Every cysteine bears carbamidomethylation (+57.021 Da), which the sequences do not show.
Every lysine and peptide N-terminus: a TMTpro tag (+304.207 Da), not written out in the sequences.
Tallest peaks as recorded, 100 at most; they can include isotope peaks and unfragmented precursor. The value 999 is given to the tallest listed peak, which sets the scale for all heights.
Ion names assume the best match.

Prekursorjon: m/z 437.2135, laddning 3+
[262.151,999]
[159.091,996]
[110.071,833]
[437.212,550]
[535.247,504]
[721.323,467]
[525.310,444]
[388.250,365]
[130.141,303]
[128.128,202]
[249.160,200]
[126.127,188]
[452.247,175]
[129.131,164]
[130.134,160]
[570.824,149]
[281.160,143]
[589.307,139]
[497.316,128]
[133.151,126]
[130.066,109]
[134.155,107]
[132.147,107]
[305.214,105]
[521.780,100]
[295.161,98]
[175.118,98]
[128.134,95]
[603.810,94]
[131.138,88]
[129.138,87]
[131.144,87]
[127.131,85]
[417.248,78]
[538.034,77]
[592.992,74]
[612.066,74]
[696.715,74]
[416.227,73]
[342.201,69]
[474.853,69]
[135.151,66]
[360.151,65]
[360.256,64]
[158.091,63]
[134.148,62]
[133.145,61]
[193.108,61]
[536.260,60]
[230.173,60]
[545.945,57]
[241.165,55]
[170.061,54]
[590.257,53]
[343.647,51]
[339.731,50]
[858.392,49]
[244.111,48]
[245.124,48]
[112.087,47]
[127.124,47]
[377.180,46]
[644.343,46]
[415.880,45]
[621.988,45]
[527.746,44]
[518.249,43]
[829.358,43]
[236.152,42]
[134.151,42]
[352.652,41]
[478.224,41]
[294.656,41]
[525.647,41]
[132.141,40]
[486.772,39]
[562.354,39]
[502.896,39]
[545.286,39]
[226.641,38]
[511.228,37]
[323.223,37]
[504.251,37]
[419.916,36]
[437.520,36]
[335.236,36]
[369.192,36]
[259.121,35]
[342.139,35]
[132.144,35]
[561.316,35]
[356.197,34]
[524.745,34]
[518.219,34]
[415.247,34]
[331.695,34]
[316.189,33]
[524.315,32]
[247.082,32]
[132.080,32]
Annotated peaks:
* 175.118 = y1
* 262.151 = y2
* 377.180 = y3
* 478.224 = y4
* 535.247 = y5
* 721.323 = y6
* 858.392 = y7
* 452.247 = b1
* 589.307 = b2
* 295.161 = b2(2+)
* 524.745 = b6(2+)
* 158.091 = y1-NH3
* 245.124 = y2-NH3
* 360.151 = y3-NH3
* 518.219 = y5-NH3
* 259.121 = y5-H2O(2+)
* 352.652 = y6-NH3(2+)
* 525.310 = b2-CH4SO
* 561.316 = a2
* 415.880 = p-CH4SO(3+)
* 437.212 = p(3+)
* 110.071 = H immonium
* 112.087 = R-NH3 immonium
* 159.091 = W immonium
* 305.214 = cleaved tag
* 126.127 = tag reporter
* 127.124 = tag reporter
* 127.131 = tag reporter
* 128.128 = tag reporter
* 128.134 = tag reporter
* 129.131 = tag reporter
* 129.138 = tag reporter
* 130.134 = tag reporter
* 130.141 = tag reporter
* 131.138 = tag reporter
* 131.144 = tag reporter
* 132.141 = tag reporter
* 132.144 = tag reporter
* 132.147 = tag reporter
* 133.145 = tag reporter
* 133.151 = tag reporter
* 134.148 = tag reporter
* 134.151 = tag reporter
* 134.155 = tag reporter
* 135.151 = tag reporter
Proposed peptide: M[+15.9949]HWGTDSR, confident
PTMs: oxidation on M1
Theoretical neutral mass: 1308.6206 Da
Mass error: -1.4 ppm
Matched intensity: 70%
Cleavages seen: 7 of 7
Order not fixed by the main ion series: none

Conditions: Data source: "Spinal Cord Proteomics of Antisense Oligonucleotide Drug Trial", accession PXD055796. The sample comes from Homo sapiens. Sample details: run type: fraction series; material: spinal cord tissue; extract: high-pH reversed-phase peptide fraction; fraction: 62. The protease here was trypsin. The peptide ions were fragmented by HCD; the mass spectrometer was Orbitrap Astral.